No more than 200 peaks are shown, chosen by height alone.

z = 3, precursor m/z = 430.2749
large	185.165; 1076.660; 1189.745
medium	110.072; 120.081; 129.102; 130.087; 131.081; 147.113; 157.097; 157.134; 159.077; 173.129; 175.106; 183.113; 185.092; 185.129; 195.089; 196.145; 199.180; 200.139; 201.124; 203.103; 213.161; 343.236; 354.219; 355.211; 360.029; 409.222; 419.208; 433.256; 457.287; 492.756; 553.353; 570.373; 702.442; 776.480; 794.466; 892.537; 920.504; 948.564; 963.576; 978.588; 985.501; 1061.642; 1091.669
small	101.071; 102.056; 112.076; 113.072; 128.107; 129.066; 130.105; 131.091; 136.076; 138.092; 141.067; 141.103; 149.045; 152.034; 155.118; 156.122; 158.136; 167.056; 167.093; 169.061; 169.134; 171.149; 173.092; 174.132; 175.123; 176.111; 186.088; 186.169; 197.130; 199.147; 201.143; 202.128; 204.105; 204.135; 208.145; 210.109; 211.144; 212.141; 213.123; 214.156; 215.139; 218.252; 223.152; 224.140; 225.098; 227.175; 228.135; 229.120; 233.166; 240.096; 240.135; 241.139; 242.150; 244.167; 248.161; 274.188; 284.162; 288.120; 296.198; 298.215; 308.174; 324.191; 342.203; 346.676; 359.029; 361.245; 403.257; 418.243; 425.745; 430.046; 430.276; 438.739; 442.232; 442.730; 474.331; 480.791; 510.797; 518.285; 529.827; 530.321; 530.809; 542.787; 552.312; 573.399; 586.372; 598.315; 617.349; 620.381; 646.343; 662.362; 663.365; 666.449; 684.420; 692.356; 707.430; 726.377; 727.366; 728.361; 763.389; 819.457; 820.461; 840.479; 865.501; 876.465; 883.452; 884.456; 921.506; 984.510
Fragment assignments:
y1 +K: 147.11
y8: 963.58
y9 +I: 1076.66
b2 +IV: 213.16
y1-H2O: 129.10
y1-NH3: 130.09
y9-NH3++: 530.32
a2: 185.17
p+++: 430.28
immonium Q: 101.07
immonium Y: 136.08
y1-H2O iso1: 130.11
y1-NH3 iso1: 131.09
a2 iso1: 186.17
Ranking:
1) IVIQAKRYGLK | 90%
Mods: none
Formula: C60H105N17O14
Share of listed intensity explained: 29%
Precursor neutral mass: 1287.803 Da

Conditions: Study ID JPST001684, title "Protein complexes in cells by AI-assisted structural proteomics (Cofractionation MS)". Taxon: Bacillus subtilis subsp. subtilis str. 168. Recorded for this sample: strain: 168. Digested with trypsin. Acquired on Q Exactive.